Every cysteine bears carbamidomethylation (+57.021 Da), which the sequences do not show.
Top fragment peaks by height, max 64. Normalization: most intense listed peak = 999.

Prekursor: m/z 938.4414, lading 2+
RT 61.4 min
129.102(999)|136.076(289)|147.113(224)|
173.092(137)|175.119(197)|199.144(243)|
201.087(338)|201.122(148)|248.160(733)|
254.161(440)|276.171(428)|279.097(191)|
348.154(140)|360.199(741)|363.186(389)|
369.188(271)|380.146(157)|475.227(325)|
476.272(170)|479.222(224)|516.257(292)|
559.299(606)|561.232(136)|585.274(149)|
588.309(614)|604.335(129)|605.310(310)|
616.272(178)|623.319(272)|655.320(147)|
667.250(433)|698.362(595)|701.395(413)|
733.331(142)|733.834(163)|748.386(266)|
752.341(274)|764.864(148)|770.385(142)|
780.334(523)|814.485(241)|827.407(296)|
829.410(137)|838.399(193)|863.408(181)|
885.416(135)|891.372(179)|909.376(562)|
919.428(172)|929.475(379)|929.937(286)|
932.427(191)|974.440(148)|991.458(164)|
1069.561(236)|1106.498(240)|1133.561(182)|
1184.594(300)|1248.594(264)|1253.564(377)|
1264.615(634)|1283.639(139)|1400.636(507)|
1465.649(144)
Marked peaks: 147.113: y1+; 248.160: y2+; 363.186: y3+; 476.272: y4+; 604.335: y6+; 748.386: y8+; 863.408: y9+; 991.458: y10+; 1106.498: y11+; 1253.564: y12+; 764.864: y14++; 838.399: y15++; 201.087: b2+; 348.154: b3+; 623.319: b5+; 770.385: b6+; 885.416: b7+; 129.102: y1-H2O+; 974.440: y10-NH3+; 605.310: b5-H2O+; 173.092: a2+; 929.937: prec-NH3++
ID: EAFKFFDQDGSGAIDTK
Estimated confidence: near certain
Modifications: none | Molecular formula: C84H122N20O29 | Monoisotopic mass: 1874.8687 Da | Precursor error: -0.2 ppm | Bonds covered: 12 of 16 | Protein's organism: Ectocarpus siliculosus | Neutral mass: 1874.868 Da | Stretches of unproven order: E1-A2, K4-F5, G10-S11, G12-A13
Further peaks fit a co-eluting peptide: YDTVHGKYDGTVEVDGM[Oxidation]DLILDGQR (3+, m/z 938.11): 175.119: y1+; 279.097: b2+; 360.199: y3+; 380.146: b3+; 475.227: y4+; 588.309: y5+; 616.272: b5+; 701.395: y6+; 1133.561: y10+; 1248.594: y11+

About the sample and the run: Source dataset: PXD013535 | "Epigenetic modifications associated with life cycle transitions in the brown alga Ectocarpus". This sample is of Ectocarpus siliculosus origin. Cleaved with trypsin. Mass spectrometer: Q Exactive HF-X. Fragmentation method: HCD.